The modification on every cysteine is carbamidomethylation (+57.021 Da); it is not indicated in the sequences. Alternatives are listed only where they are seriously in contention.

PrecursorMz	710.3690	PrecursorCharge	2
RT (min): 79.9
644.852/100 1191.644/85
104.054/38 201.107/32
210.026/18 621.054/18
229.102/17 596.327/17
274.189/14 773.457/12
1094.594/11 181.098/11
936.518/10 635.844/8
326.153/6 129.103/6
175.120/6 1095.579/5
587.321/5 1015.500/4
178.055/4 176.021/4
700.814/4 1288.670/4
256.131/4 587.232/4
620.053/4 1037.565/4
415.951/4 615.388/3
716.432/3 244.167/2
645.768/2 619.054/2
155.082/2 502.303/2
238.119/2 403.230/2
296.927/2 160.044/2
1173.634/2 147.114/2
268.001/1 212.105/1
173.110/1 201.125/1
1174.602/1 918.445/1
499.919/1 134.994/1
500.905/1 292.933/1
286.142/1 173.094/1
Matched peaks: 104.05 [Imm-M]; 155.08 [PG internal]; 175.12 [y1]; 201.11 [a2]; 229.10 [b2]; 238.12 [PGT-H2O internal]; 256.13 [PGT internal]; 274.19 [y2]; 326.15 [b3]; 403.23 [y3]; 502.30 [y4]; 587.32 [y11-H2O++]; 596.33 [y11++]; 615.39 [y5]; 635.84 [y12-H2O++]; 644.85 [y12++]; 716.43 [y6]; 773.46 [y7]; 918.45 [b9]; 936.52 [y8]; 1037.57 [y9]; 1094.59 [y10]; 1173.63 [y11-H2O]; 1174.60 [y11-NH3]; 1191.64 [y11]
Putative peptide: MPPGTYGTIVEVR 99%
Modifications: none | Formula: C63H102N16O19S | Monoisotopic mass: 1418.7228 Da | Precursor mass error: +0.5 ppm | Bonds covered: 12 of 12

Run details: Enzyme used for proteolysis: trypsin. The peptides were measured on Q Exactive.